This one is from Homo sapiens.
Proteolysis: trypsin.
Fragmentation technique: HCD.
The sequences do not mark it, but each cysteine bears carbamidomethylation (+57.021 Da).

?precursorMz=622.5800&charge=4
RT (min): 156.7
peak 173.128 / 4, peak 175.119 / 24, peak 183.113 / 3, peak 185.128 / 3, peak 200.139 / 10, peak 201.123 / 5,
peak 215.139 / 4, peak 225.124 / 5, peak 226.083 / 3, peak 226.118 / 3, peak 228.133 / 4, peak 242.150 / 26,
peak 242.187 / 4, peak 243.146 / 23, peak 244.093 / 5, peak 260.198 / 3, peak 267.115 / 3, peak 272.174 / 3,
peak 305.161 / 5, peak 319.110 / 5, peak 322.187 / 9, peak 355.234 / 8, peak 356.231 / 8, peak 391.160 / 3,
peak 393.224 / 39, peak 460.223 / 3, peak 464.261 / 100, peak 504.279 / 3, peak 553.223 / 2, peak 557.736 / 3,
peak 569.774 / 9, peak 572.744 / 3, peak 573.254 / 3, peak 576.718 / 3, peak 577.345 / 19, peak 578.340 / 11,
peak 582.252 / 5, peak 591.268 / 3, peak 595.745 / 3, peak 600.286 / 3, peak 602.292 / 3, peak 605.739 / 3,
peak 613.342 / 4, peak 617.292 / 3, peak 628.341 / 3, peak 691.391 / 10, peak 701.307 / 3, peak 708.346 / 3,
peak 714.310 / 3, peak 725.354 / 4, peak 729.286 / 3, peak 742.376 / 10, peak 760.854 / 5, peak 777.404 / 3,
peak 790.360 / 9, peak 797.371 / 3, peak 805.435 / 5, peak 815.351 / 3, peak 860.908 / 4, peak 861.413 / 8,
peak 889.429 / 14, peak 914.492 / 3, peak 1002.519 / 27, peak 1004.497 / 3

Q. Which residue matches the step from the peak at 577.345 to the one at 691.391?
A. Gap 114.046: asparagine (N), residue mass 114.043.

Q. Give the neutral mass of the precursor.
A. Mass (neutral) 2486.291 Da, computed as (m/z − 1.00728) × 4.

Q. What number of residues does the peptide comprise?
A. 21 residues.

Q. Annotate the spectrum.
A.
* 175.119 = y1
* 185.128 = int(LA)
* 200.139 = int(NL-CO)
* 226.083 = int(EN-H2O)
* 226.118 = b2-NH3
* 228.133 = int(NL)
* 242.150 = int(LQ)
* 242.187 = int(KL)
* 243.146 = b2
* 244.093 = int(EN)
* 305.161 = y2-NH3
* 322.187 = y2
* 355.234 = int(IQL)
* 356.231 = b3
* 393.224 = y3
* 464.261 = y4
* 577.345 = y5
* 691.391 = y6
* 725.354 = b6-NH3
* 742.376 = b6
* 777.404 = b13^2
* 805.435 = y7
* 1002.519 = y17^2

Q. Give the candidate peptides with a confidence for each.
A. (+43.01)-AKLQEEIQLKEEAENNLAAFR
Reliability: 99%